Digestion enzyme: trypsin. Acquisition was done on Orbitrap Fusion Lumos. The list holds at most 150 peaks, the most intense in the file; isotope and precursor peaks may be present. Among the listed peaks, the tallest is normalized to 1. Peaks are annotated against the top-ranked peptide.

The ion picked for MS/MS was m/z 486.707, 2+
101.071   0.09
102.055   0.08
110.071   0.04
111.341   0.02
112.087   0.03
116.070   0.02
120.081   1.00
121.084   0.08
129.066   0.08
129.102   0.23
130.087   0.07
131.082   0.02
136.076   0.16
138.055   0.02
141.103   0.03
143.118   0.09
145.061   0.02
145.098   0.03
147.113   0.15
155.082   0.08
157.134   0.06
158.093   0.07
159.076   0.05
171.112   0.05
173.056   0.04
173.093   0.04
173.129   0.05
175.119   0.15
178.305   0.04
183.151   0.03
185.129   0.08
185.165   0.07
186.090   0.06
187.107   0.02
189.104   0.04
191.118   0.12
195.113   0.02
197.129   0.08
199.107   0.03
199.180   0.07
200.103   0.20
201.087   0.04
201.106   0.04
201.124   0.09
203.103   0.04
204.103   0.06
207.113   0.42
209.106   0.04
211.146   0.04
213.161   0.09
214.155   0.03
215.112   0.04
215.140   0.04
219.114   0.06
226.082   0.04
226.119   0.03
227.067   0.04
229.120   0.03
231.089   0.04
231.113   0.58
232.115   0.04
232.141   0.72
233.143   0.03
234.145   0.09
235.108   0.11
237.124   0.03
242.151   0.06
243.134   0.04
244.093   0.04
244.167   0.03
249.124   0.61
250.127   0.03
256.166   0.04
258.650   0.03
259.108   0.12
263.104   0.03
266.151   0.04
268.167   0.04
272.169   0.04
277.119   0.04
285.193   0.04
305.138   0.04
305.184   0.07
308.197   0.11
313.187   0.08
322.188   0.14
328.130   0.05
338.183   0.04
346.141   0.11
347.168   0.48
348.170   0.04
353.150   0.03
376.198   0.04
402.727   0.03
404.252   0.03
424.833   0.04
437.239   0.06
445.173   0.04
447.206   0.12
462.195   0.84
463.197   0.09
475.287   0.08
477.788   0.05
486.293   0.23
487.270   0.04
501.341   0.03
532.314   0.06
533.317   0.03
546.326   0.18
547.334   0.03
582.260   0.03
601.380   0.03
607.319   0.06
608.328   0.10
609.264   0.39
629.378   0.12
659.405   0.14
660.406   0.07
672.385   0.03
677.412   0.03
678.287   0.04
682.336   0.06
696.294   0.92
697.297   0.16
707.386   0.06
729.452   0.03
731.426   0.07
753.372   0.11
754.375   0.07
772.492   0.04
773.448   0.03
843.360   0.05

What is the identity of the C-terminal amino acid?
The residue is arginine (R).

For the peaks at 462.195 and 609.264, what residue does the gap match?
Subtraction gives 147.069, which matches the residue mass of phenylalanine (F) (147.068).

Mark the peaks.
* 102.055 = a(1)
* 112.087 = imm(R-NH3)
* 120.081 = imm(F)
* 121.084 = imm(F) iso1
* 145.061 = internal-DG-CO
* 158.093 = y(1)-NH3
* 173.056 = internal-DG
* 175.119 = y(1)
* 207.113 = internal-FS-CO
* 215.112 = y(2)-NH3
* 232.141 = y(2)
* 233.143 = y(2) iso1
* 235.108 = internal-FS
* 249.124 = a(2)
* 250.127 = a(2) iso1
* 259.108 = b(2)-H2O
* 263.104 = internal-FD
* 277.119 = b(2)
* 305.138 = y(5)++
* 346.141 = b(3)-H2O
* 347.168 = y(3)
* 348.170 = y(3) iso1
* 445.173 = y(4)-NH3
* 462.195 = y(4)
* 463.197 = y(4) iso1
* 609.264 = y(5)
* 678.287 = y(6)-H2O
* 696.294 = y(6)
* 697.297 = y(6) iso1
* 843.360 = y(7)

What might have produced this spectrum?
EFSFDDGR
How sure: 99%
Also possible: none close

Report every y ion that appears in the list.
y1, y2, y3, y4, y5, y6 and y7.